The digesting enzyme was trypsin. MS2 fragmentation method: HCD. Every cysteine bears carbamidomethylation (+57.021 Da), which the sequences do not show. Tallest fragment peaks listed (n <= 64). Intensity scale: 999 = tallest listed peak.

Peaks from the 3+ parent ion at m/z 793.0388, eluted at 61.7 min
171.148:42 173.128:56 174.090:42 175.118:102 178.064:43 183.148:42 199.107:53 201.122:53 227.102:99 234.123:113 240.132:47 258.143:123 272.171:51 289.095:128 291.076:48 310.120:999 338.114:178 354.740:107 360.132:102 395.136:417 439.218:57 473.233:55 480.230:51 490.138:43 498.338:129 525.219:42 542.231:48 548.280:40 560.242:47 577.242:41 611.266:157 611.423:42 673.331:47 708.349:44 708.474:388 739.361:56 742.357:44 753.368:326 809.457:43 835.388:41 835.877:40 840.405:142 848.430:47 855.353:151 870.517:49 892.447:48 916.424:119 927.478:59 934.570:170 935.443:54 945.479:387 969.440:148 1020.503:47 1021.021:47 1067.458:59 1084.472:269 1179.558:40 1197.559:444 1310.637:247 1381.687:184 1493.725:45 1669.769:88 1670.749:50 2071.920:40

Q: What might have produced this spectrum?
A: {"[+43.0058]-MYGISLCQAILDETKGDYEK": "very strong"}

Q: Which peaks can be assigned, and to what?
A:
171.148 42 unknown
173.128 56 IS-CO internal
174.090 42 unknown
175.118 102 unknown
178.064 43 unknown
183.148 42 unknown
199.107 53 unknown
201.122 53 IS internal
227.102 99 unknown
234.123 113 unknown
240.132 47 unknown
258.143 123 y2-H2O
272.171 51 unknown
289.095 128 CQ internal
291.076 48 unknown
310.120 999 a2
338.114 178 b2
354.740 107 unknown
360.132 102 CQA internal
395.136 417 b3
439.218 57 y3
473.233 55 unknown
480.230 51 unknown
490.138 43 unknown
498.338 129 unknown
525.219 42 unknown
542.231 48 unknown
548.280 40 unknown
560.242 47 unknown
577.242 41 b5-H2O
611.266 157 y5
611.423 42 unknown
673.331 47 unknown
708.349 44 unknown
708.474 388 unknown
739.361 56 y6
742.357 44 unknown
753.368 326 unknown
809.457 43 unknown
835.388 41 y14²⁺
835.877 40 unknown
840.405 142 y7
848.430 47 unknown
855.353 151 unknown
870.517 49 unknown
892.447 48 unknown
916.424 119 unknown
927.478 59 unknown
934.570 170 unknown
935.443 54 y16²⁺
945.479 387 unknown
969.440 148 y8
1020.503 47 y18²⁺
1021.021 47 unknown
1067.458 59 b9
1084.472 269 y9
1179.558 40 y10-H2O
1197.559 444 y10
1310.637 247 y11
1381.687 184 y12
1493.725 45 unknown
1669.769 88 y14
1670.749 50 unknown
2071.920 40 unknown

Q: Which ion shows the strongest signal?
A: For m/z 310.120, the assignment is a2: the first 2 residues (MY), charge 1+, minus CO.

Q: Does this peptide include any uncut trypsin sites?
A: 1 altogether: after K15.

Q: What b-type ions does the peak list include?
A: b2, b3 and b9.

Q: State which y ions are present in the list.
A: y3, y5, y6, y7, y8, y9, y10, y11, y12, y14, y16 and y18.